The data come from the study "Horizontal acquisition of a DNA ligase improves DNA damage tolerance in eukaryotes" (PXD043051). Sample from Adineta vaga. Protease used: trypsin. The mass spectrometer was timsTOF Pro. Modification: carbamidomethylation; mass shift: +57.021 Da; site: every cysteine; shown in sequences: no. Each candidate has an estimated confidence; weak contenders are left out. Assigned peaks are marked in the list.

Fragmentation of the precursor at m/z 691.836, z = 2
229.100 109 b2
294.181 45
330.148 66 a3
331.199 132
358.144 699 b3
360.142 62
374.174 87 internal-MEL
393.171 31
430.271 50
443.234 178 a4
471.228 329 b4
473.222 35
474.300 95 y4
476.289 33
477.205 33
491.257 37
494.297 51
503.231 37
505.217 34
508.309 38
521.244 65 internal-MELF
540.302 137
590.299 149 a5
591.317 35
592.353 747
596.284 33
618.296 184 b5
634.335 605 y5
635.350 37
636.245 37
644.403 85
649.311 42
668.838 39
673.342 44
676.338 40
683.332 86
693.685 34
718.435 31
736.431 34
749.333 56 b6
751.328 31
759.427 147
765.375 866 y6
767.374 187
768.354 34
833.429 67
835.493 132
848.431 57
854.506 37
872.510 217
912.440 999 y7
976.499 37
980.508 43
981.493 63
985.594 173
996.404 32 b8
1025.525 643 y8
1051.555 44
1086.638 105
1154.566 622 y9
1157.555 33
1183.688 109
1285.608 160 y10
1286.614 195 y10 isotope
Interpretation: PMELFMCSVLR
Confidence: 99%
Alternatives: none close
Mods: only the fixed ones
Molecular formula: C60H99N15O16S3
Backbone bonds with an ion: 8 of 10
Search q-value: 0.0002
Neutral mass: 1381.657 Da
Order not shown by the fragments: V9-R11